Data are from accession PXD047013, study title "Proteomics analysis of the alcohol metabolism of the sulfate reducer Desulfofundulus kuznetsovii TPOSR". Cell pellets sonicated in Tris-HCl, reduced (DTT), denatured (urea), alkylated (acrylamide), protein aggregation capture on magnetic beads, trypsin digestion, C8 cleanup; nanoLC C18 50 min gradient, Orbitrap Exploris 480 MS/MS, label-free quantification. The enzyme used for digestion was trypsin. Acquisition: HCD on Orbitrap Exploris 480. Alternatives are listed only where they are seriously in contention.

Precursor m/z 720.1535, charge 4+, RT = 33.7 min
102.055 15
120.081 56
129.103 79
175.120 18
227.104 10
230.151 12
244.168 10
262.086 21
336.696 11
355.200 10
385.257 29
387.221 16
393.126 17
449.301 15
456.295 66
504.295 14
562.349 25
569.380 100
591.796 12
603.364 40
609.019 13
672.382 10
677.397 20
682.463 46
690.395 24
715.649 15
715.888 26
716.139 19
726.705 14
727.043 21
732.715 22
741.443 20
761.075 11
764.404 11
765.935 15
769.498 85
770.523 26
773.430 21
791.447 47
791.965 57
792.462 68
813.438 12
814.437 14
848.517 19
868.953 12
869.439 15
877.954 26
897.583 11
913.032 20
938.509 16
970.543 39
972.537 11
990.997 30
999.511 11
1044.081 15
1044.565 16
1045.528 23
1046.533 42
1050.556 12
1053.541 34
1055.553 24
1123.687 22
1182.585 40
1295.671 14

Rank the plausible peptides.
RFVTVSTFDEITKTEPEKSLLVPLK
How sure: 0.90

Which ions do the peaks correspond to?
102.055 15 imm(E)
120.081 56 imm(F)
129.103 79 y1-18
175.120 18 ?
227.104 10 int EP
230.151 12 int TK
244.168 10 ?
262.086 21 ?
336.696 11 b6-18^2+
355.200 10 int PEK
385.257 29 y7^2+
387.221 16 b7-18^2+
393.126 17 ?
449.301 15 ?
456.295 66 ?
504.295 14 b4
562.349 25 y10^2+
569.380 100 ?
591.796 12 b10^2+
603.364 40 b5
609.019 13 y16^3+
672.382 10 b6-18
677.397 20 y12^2+
682.463 46 ?
690.395 24 b6
715.649 15 parent-18^4+
715.888 26 parent-17^4+
716.139 19 parent-17^4+ isotope
726.705 14 ?
727.043 21 ?
732.715 22 b19^3+
741.443 20 y13^2+
761.075 11 ?
764.404 11 ?
765.935 15 ?
769.498 85 ?
770.523 26 ?
773.430 21 b7-18
791.447 47 b7
791.965 57 y14^2+
792.462 68 y14^2+ isotope
813.438 12 b14^2+
814.437 14 ?
848.517 19 y15^2+
868.953 12 b15-18^2+
869.439 15 b15-17^2+
877.954 26 b15^2+
897.583 11 ?
913.032 20 y16^2+
938.509 16 b8
970.543 39 y17^2+
972.537 11 ?
990.997 30 b17^2+
999.511 11 ?
1044.081 15 y18^2+
1044.565 16 ?
1045.528 23 ?
1046.533 42 b18-17^2+
1050.556 12 ?
1053.541 34 b9
1055.553 24 ?
1123.687 22 y10
1182.585 40 b10
1295.671 14 b11

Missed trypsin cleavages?
3, located after R1, K13 and K18.

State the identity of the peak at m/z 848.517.
The peak at m/z 848.517 is the ion y15^2+, which here means the last 15 residues (ITKTEPEKSLLVPLK), charge 2+.

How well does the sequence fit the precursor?
Theoretical m/z 720.1548; mass error -1.7 ppm.

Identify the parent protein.
Large ribosomal subunit protein uL2 (rplB, A0A1M6G831, Desulfofundulus thermosubterraneus), residues 14 to 38.